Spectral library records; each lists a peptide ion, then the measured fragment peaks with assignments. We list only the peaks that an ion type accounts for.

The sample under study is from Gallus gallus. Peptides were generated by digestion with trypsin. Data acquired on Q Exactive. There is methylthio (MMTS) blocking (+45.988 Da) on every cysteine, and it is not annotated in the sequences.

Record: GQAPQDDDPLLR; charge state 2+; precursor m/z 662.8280
257.125 20 b3
498.340 100 y4
526.258 22 y9-NH3++
534.770 85 y9++
571.199 17 int PQDDD
728.397 15 y6
843.419 38 y7
971.481 32 y8
1068.532 75 y9
1139.573 21 y10
Posterior probability: 0.99

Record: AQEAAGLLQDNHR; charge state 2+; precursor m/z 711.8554
110.072 22 imm. H
175.119 42 y1
183.077 43 b2-NH3
200.104 98 b2
329.146 49 b3
383.156 14 b4-NH3
400.184 17 b4
426.222 33 y3
512.274 12 y9++
541.247 21 y4
669.308 36 y5
782.391 64 y6
895.474 23 y7
952.496 100 y8
1023.533 78 y9
1094.570 55 y10
1223.613 66 y11
Posterior probability: 0.99

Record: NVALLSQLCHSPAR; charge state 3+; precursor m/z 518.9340
101.071 10 imm. Q
110.072 11 imm. H
175.119 22 y1
186.124 100 a2
201.123 12 int LS
214.119 32 b2
285.156 10 b3
329.181 7 int LSQ
343.209 9 y3
430.242 17 y4
522.739 16 y9++
567.300 11 y5
579.283 17 y10++
716.297 23 y6
957.440 8 y8
1044.468 30 y9
Posterior probability: 0.99

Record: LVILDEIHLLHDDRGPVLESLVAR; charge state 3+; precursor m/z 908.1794
110.072 11 imm. H
175.119 14 y1
201.123 4 int SL
213.157 50 b2
251.150 6 int IH
326.244 18 b3
342.201 5 int ILD
358.161 5 int LDE
471.245 6 int ILDE
545.341 7 y5
598.859 20 y11++
656.373 45 y12++
683.396 7 b6
713.886 8 y13++
782.415 28 y14++
799.762 28 y21+++
870.475 12 b15++
895.502 32 y16++
964.029 82 y17++
1020.577 34 y18++
1085.091 40 y19++
1142.606 100 y20++
1199.148 95 y21++
1255.688 68 y22++
Posterior probability: 0.99

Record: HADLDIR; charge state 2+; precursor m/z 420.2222
110.072 100 imm. H
175.119 51 y1
181.109 22 a2
209.104 28 b2
271.177 6 y2-NH3
288.203 85 y2
324.130 7 b3
552.243 15 b5
631.340 12 y5
702.378 24 y6
Posterior probability: 0.99

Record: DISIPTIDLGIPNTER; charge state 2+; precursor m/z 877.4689
175.119 11 y1
201.121 34 a2
298.143 52 b3-H2O
316.151 24 b3
330.166 8 int TID
411.223 10 b4-H2O
427.221 11 int PTID
429.236 9 b4
616.306 36 y5
786.409 21 y7
899.493 23 y8
1014.519 22 y9
1228.649 7 y11
1325.708 100 y12
Posterior probability: 0.99